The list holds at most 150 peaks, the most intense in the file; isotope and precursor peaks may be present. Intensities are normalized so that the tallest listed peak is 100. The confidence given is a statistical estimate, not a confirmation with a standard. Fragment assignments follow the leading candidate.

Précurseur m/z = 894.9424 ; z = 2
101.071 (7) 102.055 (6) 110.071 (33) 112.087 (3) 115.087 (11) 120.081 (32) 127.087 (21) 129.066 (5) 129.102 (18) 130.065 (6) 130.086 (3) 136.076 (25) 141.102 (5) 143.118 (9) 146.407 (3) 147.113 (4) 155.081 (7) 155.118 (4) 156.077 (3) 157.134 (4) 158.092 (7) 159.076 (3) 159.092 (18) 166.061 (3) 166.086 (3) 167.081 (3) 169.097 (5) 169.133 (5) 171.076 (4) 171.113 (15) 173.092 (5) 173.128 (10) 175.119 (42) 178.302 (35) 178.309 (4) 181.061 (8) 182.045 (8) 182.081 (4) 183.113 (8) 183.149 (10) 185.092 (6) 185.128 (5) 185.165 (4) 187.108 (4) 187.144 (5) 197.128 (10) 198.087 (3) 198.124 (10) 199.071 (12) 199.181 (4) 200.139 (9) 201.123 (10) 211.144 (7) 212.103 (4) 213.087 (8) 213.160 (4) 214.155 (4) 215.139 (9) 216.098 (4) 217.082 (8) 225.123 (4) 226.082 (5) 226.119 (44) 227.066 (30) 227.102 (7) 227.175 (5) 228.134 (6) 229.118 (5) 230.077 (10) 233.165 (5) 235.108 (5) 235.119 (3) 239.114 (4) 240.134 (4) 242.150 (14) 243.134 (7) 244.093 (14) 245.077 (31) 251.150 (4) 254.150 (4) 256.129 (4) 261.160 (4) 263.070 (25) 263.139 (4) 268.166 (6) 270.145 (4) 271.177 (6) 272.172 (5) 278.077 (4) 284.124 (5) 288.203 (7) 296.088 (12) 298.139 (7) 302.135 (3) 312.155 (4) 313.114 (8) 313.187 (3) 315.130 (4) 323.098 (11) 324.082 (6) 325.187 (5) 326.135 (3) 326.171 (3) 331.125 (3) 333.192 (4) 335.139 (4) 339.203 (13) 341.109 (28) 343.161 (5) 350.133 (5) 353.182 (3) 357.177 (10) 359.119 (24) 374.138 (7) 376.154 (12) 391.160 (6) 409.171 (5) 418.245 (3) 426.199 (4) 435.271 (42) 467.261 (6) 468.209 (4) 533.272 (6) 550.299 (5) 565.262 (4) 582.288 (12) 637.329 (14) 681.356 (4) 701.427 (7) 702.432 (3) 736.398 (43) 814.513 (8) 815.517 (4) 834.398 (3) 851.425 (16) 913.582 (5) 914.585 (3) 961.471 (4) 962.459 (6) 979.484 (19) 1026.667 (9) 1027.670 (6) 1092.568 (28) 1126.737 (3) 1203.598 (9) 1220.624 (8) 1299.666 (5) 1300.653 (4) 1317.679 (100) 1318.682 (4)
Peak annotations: 175.119 (y_1 +R) | 288.203 (y_2 +L) | 435.271 (y_3 +F) | 550.299 (y_4 +D) | 637.329 (y_5 +S) | 736.398 (y_6 +V) | 851.425 (y_7 +D) | 979.484 (y_8 +Q) | 1092.568 (y_9 +L) | 1220.624 (y_10 +Q) | 1317.679 (y_11 +P) | 245.077 (b_2 +ED) | 359.119 (b_3 +N) | 158.092 (y_1-NH3) | 271.177 (y_2-NH3) | 418.245 (y_3-NH3) | 533.272 (y_4-NH3) | 834.398 (y_7-NH3) | 961.471 (y_8-H2O) | 962.459 (y_8-NH3) | 1203.598 (y_10-NH3) | 1299.666 (y_11-H2O) | 1300.653 (y_11-NH3) | 227.066 (b_2-H2O) | 341.109 (b_3-H2O) | 102.055 (a_1) | 217.082 (a_2) | 331.125 (a_3) | 169.097 (VS-H2O internal) | 183.149 (IP-CO internal) | 187.108 (VS internal) | 198.124 (PQ-CO internal) | 200.139 (NI-CO internal) | 211.144 (IP internal) | 214.155 (QL-CO internal) | 216.098 (QD-CO internal) | 226.119 (PQ internal) | 228.134 (NI internal) | 230.077 (DN internal) | 233.165 (FL-CO internal) | 242.150 (QL internal) | 244.093 (QD internal) | 261.160 (FL internal) | 284.124 (DVS-H2O internal) | 302.135 (DVS internal) | 325.187 (NIP internal) | 339.203 (IPQ internal) | 343.161 (DNI internal) | 350.133 (SDF internal) | 357.177 (LQD internal) | 467.261 (PQLQ internal) | 582.288 (PQLQD internal) | 681.356 (PQLQDV internal) | 101.071 (imm Q) | 112.087 (imm R-NH3) | 120.081 (imm F) | 1318.682 (y_11 M+1)
Peptide call: EDNIPQLQDVSDFLR
Estimated probability: 0.99
Chemical formula: C77H121N21O28
Calculated mass: 1787.8690 Da
Precursor error: +0.7 ppm
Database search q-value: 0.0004
Source protein: phenylalanine 4-monooxygenase (O3P69_000735, A0AAW0UQW6)
Location: 303-317
Species: Scylla paramamosain
Order taken from the database: E1-D2

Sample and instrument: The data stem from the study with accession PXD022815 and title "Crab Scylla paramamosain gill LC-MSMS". The sample was obtained from Scylla paramamosain. The proteins had been digested by trypsin. MS/MS on Orbitrap Fusion Lumos, fragmentation by HCD.